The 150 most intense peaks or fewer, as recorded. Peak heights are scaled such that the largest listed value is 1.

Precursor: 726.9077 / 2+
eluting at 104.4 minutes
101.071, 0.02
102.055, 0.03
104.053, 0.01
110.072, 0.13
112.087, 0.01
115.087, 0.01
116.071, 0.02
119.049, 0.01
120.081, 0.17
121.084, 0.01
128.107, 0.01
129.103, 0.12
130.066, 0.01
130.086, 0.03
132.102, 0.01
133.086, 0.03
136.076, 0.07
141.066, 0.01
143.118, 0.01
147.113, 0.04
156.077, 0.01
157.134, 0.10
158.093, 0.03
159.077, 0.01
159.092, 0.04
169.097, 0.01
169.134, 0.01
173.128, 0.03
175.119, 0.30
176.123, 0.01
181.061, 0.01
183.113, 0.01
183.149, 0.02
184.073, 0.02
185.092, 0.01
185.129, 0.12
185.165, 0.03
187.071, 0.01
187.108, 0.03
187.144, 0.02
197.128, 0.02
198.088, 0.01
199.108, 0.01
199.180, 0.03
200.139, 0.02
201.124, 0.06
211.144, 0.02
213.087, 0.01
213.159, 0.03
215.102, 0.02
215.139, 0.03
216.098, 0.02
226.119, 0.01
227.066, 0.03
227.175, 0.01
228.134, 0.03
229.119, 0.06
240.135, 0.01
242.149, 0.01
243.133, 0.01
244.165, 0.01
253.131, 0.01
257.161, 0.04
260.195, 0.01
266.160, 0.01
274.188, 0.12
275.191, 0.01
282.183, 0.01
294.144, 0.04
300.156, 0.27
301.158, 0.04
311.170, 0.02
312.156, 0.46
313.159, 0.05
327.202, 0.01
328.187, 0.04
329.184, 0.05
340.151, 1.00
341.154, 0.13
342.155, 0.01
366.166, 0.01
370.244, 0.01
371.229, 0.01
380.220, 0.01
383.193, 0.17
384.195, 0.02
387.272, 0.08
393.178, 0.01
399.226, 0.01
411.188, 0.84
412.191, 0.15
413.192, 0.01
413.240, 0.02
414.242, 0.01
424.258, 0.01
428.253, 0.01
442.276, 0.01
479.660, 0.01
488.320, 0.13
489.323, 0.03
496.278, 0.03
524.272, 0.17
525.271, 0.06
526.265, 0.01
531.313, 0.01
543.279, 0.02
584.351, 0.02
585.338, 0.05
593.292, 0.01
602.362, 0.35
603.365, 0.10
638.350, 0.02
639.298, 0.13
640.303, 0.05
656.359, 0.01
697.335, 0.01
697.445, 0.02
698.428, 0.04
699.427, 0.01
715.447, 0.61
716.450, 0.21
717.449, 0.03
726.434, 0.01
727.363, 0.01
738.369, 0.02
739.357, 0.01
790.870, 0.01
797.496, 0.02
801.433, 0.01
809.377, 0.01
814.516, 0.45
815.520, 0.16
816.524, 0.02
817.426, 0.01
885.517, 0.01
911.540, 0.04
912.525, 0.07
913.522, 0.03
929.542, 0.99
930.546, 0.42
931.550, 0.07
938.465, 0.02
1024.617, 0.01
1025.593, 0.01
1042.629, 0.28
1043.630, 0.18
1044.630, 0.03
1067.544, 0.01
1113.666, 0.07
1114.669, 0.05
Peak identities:
m/z 175.119: y1
m/z 274.188: y2
m/z 387.272: y3
m/z 488.320: y4
m/z 602.362: y5
m/z 715.447: y6
m/z 814.516: y7
m/z 929.542: y8
m/z 1042.629: y9
m/z 1113.666: y10
m/z 227.066: b2
m/z 340.151: b3
m/z 411.188: b4
m/z 524.272: b5
m/z 639.298: b6
m/z 738.369: b7
m/z 158.093: y1-17
m/z 257.161: y2-17
m/z 370.244: y3-17
m/z 584.351: y5-18
m/z 585.338: y5-17
m/z 797.496: y7-17
m/z 911.540: y8-18
m/z 1024.617: y9-18
m/z 1025.593: y9-17
m/z 393.178: b4-18
m/z 312.156: a3
m/z 383.193: a4
m/z 496.278: a5
m/z 157.134: int. IA-28
m/z 185.129: int. IA
m/z 185.165: int. VL-28
m/z 187.108: int. DV-28
m/z 187.144: int. TI-28
m/z 197.128: int. TI-18
m/z 198.088: int. NT-18
m/z 200.139: int. LN-28
m/z 201.124: int. DI-28
m/z 213.159: int. VL
m/z 215.102: int. DV
m/z 215.139: int. TI
m/z 216.098: int. NT
m/z 228.134: int. LN
m/z 229.119: int. DI
m/z 300.156: int. DIA
m/z 311.170: int. LNT-18
m/z 327.202: int. VLN
m/z 328.187: int. LDV
m/z 329.184: int. LNT
m/z 399.226: int. ALDV
m/z 413.240: int. DIAL
m/z 428.253: int. VLNT
m/z 101.071: immonium Q
m/z 112.087: immonium R-17
m/z 176.123: y1+i
m/z 275.191: y2+i
m/z 301.158: int. DIA+i
m/z 313.159: a3+i
m/z 341.154: b3+i
m/z 342.155: b3+2i
m/z 384.195: a4+i
m/z 412.191: b4+i
m/z 413.192: b4+2i
m/z 414.242: int. DIAL+i
m/z 489.323: y4+i
m/z 525.271: b5+i
m/z 603.365: y5+i
m/z 640.303: b6+i
m/z 716.450: y6+i
m/z 717.449: y6+2i
m/z 815.520: y7+i
m/z 816.524: y7+2i
m/z 930.546: y8+i
m/z 931.550: y8+2i
m/z 1043.630: y9+i
m/z 1044.630: y9+2i
m/z 1114.669: y10+i
ID: (-17.03)-QDIALDVLNTIVR
How sure: 99%
Elemental formula: C64H109N17O21
Theoretical neutral mass: 1451.7984 Da
Precursor mass error: +1.7 ppm
Explained intensity: 86%
Bonds covered: 11 of 12
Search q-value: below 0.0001
Stretches of unproven order: Q1-D2

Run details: Taxon: Drosophila melanogaster. For digestion, trypsin was used. Instrument: Q Exactive (fragmentation by HCD).